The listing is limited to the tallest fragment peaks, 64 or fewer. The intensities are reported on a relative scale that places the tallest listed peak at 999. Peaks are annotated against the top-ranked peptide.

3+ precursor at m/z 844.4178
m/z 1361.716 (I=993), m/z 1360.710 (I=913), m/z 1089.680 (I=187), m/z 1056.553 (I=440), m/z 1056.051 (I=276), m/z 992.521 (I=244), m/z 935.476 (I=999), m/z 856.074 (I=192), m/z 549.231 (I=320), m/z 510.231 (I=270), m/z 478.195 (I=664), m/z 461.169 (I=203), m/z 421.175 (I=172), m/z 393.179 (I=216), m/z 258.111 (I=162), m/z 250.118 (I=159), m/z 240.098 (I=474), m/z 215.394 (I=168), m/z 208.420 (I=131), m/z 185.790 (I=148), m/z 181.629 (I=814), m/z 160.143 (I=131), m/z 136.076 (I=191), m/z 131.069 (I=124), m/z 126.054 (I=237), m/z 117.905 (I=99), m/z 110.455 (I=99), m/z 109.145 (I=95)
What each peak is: 935.476 = y17++; 1361.716 = y12 iso1; 1360.710 = y12; 478.195 = b4; 240.098 = b2-H2O; 1056.553 = y20++ iso1; 549.231 = b5; 1056.051 = y20++; 510.231 = int(PTSSH); 393.179 = a3; 461.169 = b4-NH3; 136.076 = Imm-Y; 421.175 = b3; 258.111 = b2
Match: [Acetyl]-TNYGAIPTSSHPSPAIDLEYISR (confidence 90%)
Calculated monoisotopic mass: 2530.2340 Da
Explained intensity: 69%
Bonds covered: 6 of 22
Measured neutral mass: 2530.232 Da
Order not shown by the fragments: T1-N2, P7-H11, P12-R23

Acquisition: Species sampled: Arabidopsis thaliana. Sample details: genotype: DCS1 overexpression (YFP tag); treatment: immunoprecipitation bait DCS1 (YFP tag). Proteins were digested with trypsin. The instrument was Orbitrap Fusion, and the fragmentation method was HCD.